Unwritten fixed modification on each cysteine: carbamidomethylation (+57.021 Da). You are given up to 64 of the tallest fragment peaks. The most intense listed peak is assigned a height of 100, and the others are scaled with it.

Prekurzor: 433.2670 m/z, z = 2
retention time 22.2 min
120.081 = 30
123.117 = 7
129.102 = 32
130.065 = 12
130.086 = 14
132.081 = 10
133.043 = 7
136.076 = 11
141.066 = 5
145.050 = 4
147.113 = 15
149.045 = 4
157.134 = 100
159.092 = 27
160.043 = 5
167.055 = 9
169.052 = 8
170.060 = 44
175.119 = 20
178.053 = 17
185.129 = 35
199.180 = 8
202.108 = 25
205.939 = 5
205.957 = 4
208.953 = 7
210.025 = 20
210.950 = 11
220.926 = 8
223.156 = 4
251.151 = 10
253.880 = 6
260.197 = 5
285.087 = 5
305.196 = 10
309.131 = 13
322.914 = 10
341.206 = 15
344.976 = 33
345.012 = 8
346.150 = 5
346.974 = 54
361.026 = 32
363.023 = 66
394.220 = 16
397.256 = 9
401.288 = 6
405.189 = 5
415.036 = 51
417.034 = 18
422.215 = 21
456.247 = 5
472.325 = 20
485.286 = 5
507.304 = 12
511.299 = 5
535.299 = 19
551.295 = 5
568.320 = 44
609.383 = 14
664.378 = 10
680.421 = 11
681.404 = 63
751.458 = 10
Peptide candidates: {"ALLGNHLK": "99%"}
PTMs: none
Theoretical neutral mass: 864.5181 Da
Explained intensity: 34%
Bond coverage: 6 of 7
Source protein: Inactive protein-arginine deiminase type-6 (PADI6, Q6TGC4)
Position in protein: 247-254
Organism: Homo sapiens
Neutral mass: 864.519 Da
Peaks accounted for: 129.102 = y1-H2O | 130.086 = y1-NH3 | 147.113 = y1 | 157.134 = a2 | 185.129 = b2 | 260.197 = y2 | 309.131 = internal GNH | 341.206 = y6++ | 397.256 = y3 | 422.215 = internal LGNH | 511.299 = y4 | 551.295 = y5-NH3 | 568.320 = y5 | 664.378 = y6-NH3 | 681.404 = y6

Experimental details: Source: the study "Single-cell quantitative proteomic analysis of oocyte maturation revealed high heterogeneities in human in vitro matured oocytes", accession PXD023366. Sample source (organism): Homo sapiens. The sample: material: oocyte (single cell); time: metaphase II; treatment: in vivo maturation. The sample was digested using trypsin. Instrument = Q Exactive HF; fragmentation = HCD.